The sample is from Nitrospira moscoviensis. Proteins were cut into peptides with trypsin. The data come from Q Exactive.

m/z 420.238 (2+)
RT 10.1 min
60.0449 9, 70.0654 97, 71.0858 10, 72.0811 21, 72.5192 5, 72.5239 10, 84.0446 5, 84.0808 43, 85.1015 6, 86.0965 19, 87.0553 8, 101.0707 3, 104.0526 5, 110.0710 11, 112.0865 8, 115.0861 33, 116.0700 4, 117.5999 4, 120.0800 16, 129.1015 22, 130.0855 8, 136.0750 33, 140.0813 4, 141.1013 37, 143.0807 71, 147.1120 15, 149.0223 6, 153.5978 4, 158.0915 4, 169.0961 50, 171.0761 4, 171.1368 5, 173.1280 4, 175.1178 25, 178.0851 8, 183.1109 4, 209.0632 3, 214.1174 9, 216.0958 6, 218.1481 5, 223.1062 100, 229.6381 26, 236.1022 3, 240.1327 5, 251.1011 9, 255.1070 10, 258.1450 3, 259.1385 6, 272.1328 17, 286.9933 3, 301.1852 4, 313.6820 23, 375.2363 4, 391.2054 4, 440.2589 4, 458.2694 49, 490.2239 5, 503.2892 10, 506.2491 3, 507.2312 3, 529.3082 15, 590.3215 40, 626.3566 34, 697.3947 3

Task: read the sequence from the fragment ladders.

Given a precursor m/z of 420.238 and a charge of 2+, the neutral mass equals 838.461 Da.

y-ion ladder, read starting at the C-terminus, from H2O plus a proton (19.018):
y1 175.1178: +156.1000 = R
y 458.2694: +283.1516 = maybe P + W; order not shown
y 529.3082: +71.0388 = A
y 626.3566: +97.0484 = P
y 697.3947: +71.0381 = A
Final y -> MH+: 142.07 = a gap consistent with A + A

From a start of one proton (1.007), the b ions read from the N-terminal end:
b2 143.0807: +142.0734 = a gap consistent with A + A
b3 214.1174: +71.0367 = A

Reading, N- to C-terminus: [gap 142.0734]APA[gap 283.1516]R (unresolved stretches are given as masses).

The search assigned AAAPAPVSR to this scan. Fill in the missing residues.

- AA: calculated 142.074, observed 142.0734
- PVS: calculated 283.153, observed 283.1516
The whole peptide comes to 838.466 Da, against 838.461 measured.

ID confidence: very strong
Interpreted peaks:
m/z 70.0654: imm P
m/z 143.0807: b2
m/z 169.0961: internal AP
m/z 458.2694: y4
m/z 141.1013: internal AP-CO
m/z 626.3566: y6
m/z 115.0861: a2
m/z 229.6381: y4^2
m/z 175.1178: y1
m/z 313.6820: y6^2
m/z 72.0811: imm V
m/z 529.3082: y5
m/z 214.1174: b3
m/z 60.0449: imm S
m/z 112.0865: imm R-NH3
m/z 240.1327: internal AAP
m/z 158.0915: y1-NH3
m/z 440.2589: y4-H2O
m/z 697.3947: y7